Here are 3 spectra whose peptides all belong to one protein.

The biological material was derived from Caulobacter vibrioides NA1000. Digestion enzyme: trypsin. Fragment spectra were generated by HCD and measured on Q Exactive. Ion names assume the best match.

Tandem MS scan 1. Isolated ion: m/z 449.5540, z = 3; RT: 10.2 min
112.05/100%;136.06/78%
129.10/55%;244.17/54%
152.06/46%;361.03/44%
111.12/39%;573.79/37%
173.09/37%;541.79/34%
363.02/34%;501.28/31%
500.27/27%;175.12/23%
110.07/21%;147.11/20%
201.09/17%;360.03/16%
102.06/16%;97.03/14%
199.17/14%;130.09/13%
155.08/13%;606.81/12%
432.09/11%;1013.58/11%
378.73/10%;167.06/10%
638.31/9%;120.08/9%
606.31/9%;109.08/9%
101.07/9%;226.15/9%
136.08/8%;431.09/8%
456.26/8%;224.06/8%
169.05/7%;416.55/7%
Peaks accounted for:
y1 +R: 175.12
y4 +PQT: 501.28
y6²⁺ +RV: 378.73
y8²⁺ +QD: 500.27
y9²⁺ +M[Oxidation]: 573.79
y10²⁺ +E: 638.31
b2 +AE: 201.09
y9-CH4SO²⁺: 541.79
y10-CH4SO²⁺: 606.31
a2: 173.09
imm(Q): 101.07
imm(E): 102.06
y10-CH4SO²⁺+i: 606.81
Plausible peptides:
1. AEM[Oxidation]QDRVPQTR 99%

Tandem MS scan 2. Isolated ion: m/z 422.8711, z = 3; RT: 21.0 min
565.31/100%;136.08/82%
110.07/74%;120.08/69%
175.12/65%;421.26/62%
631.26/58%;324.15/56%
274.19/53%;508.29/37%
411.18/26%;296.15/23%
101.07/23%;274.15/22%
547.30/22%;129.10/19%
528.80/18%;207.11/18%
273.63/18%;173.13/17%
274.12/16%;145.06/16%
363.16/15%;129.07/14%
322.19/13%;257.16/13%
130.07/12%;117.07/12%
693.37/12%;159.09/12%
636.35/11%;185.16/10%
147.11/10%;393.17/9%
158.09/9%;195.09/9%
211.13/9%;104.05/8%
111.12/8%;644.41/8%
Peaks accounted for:
y1 +R: 175.12
y2 +V: 274.19
y3 +F: 421.26
y3²⁺: 211.13
y4 +S: 508.29
y5 +G: 565.31
y6 +A: 636.35
y7 +G: 693.37
b2 +HW: 324.15
b3 +S: 411.18
b5 +YG: 631.26
y1-NH3: 158.09
y2-NH3: 257.16
y5-H2O: 547.30
y5-H2O²⁺: 274.15
b3-H2O: 393.17
a2: 296.15
int GA-CO: 101.07
int GS-CO: 117.07
int GA: 129.07
int GS: 145.06
int WS: 274.12
imm(H): 110.07
imm(F): 120.08
imm(Y): 136.08
imm(W): 159.09
Plausible peptides:
1. HWSYGAGSFVR 99%

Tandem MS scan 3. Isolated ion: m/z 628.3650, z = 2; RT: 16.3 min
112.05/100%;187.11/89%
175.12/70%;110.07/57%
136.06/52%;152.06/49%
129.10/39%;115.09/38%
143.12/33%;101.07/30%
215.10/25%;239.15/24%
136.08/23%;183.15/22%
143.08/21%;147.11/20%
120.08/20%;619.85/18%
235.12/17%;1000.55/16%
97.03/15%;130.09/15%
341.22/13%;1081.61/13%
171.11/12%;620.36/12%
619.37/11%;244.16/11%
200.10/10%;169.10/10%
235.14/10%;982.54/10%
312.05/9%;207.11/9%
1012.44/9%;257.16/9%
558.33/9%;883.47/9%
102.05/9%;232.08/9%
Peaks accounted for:
y1 +R: 175.12
y5: 558.33
y9: 1000.55
b8: 883.47
b9 +V: 982.54
b10 +V: 1081.61
y2-NH3: 257.16
b2-NH3: 239.15
prec-NH3²⁺: 619.85
Plausible peptides:
1. VRTNNLANVVR 99%

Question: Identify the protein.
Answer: M16 family peptidase (CCNA_02661, A0A0H3CB39).

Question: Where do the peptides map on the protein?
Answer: AEMQDRVPQTR (292-302), VRTNNLANVVR (401-411), HWSYGAGSFVR (782-792).

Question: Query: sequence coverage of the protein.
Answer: 33 of 935 residues, which is 4%.